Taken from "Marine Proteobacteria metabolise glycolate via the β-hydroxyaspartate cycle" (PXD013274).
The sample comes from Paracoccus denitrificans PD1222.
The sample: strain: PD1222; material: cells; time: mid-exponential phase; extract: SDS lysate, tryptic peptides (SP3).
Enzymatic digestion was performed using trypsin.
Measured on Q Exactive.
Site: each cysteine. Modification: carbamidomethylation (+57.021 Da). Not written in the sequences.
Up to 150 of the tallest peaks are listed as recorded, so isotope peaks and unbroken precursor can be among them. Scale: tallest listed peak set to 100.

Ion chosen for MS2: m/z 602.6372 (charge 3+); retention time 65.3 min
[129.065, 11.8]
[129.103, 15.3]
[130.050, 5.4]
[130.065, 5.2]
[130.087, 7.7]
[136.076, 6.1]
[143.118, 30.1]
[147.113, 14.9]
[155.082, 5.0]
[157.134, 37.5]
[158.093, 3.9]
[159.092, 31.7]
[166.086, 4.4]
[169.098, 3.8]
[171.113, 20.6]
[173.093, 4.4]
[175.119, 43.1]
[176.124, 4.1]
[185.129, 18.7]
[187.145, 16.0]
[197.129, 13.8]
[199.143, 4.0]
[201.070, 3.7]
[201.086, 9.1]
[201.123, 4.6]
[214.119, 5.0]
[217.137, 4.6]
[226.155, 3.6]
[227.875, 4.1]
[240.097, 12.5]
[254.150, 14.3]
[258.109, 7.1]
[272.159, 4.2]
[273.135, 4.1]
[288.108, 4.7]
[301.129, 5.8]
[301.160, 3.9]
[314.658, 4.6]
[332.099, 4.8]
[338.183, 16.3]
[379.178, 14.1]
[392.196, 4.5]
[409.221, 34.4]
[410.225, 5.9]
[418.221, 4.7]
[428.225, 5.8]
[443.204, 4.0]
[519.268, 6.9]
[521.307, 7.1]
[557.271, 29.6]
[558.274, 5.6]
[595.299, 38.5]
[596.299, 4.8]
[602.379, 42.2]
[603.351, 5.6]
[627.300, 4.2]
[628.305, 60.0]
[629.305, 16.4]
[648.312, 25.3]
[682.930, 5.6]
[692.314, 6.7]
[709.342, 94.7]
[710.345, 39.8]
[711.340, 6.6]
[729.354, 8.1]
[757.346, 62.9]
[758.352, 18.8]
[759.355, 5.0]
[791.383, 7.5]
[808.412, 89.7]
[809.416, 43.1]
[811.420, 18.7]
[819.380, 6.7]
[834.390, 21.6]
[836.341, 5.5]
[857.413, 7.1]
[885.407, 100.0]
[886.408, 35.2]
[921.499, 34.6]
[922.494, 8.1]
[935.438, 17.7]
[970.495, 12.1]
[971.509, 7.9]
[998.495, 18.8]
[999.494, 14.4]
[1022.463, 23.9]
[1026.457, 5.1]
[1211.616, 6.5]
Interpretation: ARAEEAEQIVNWAYR
Probability correct: 99%
Runners-up: -
Modifications: none | Theoretical neutral mass: 1804.8856 Da | Explained intensity: 67% | Backbone bonds with an ion: 11 of 14 | Taxon: Paracoccus denitrificans | Order not fixed by the main ion series: A1-E4
Assignments:
- b8, 885.407
- y5, 709.342
- y6, 808.412
- b7, 757.346
- b6, 628.305
- y6 13C, 809.416
- y1, 175.119
- y5 13C, 710.345
- y4, 595.299
- b8 13C, 886.408
- y7, 921.499
- y3, 409.221
- imm W, 159.092
- b5, 557.271
- b9, 998.495
- b7 13C, 758.352
- b6 13C, 629.305
- y2, 338.183
- b9 13C, 999.494
- b7^2, 379.178
- int EQ-H2O, 240.097
- a9, 970.495
- int AE, 201.086
- a7, 729.354
- y7 13C, 922.494
- y6-NH3, 791.383
- int EQ, 258.109
- a8, 857.413
- y5-NH3, 692.314
- imm Y, 136.076
- y3 13C, 410.225
- b4, 428.225
- int NW, 301.129
- b5 13C, 558.274
- int VN, 214.119
- b7 13C2, 759.355
- y4 13C, 596.299
- b6^2, 314.658
- y3-NH3, 392.196
- int AE-CO, 173.093
- int NW-CO, 273.135
- y1 13C, 176.124
- b8^2, 443.204
- y1-NH3, 158.093